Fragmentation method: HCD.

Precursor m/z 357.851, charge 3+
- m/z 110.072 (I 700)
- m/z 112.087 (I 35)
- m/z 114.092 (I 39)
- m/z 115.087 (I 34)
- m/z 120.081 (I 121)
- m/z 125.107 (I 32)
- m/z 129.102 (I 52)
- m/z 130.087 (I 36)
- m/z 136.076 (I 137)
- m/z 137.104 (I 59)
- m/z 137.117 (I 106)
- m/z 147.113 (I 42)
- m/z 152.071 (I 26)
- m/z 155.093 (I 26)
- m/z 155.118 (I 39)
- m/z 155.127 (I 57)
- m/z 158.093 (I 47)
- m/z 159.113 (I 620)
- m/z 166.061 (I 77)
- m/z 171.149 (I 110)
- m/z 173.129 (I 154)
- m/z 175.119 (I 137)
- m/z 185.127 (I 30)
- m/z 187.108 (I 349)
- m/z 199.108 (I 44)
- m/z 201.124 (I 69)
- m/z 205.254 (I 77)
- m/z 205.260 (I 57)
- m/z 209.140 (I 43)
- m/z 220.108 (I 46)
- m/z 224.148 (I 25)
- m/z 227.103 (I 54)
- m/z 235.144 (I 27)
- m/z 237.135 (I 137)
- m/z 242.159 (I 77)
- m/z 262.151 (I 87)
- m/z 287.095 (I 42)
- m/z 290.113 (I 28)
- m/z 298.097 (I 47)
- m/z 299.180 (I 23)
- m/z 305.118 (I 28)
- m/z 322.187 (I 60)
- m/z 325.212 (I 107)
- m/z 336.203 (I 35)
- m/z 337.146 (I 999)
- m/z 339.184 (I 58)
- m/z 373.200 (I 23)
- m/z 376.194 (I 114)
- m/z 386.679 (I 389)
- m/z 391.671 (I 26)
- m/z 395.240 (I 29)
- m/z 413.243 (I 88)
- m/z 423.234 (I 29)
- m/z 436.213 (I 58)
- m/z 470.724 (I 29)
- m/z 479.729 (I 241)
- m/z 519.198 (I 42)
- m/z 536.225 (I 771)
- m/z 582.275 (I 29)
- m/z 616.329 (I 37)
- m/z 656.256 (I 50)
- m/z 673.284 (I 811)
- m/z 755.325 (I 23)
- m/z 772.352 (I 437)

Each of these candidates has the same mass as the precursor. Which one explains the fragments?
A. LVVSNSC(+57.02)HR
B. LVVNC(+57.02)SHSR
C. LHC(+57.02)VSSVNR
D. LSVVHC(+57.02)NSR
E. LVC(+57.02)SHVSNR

(D)
The counts of b and y ions that match are 4 for A, 3 for B, 2 for C, 11 for D and 3 for E.

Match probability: 99%
Explained peaks: y1 = 175.12, y2 = 262.15, y3 = 376.19, y4 = 536.23, y5 = 673.28, y5²⁺ = 337.15, y6 = 772.35, y6²⁺ = 386.68, y7²⁺ = 436.21, y8²⁺ = 479.73, b2 = 201.12, y1-NH3 = 158.09, y4-NH3 = 519.20, y5-NH3 = 656.26, y6-NH3 = 755.33, y8-H2O²⁺ = 470.72, a2 = 173.13, internal SV-CO = 159.11, internal SV = 187.11, internal VH-CO = 209.14, internal VH = 237.14, internal HC(+57.02) = 298.10, internal VVH = 336.20, internal SVVH = 423.23, imm H = 110.07, imm R-NH3 = 112.09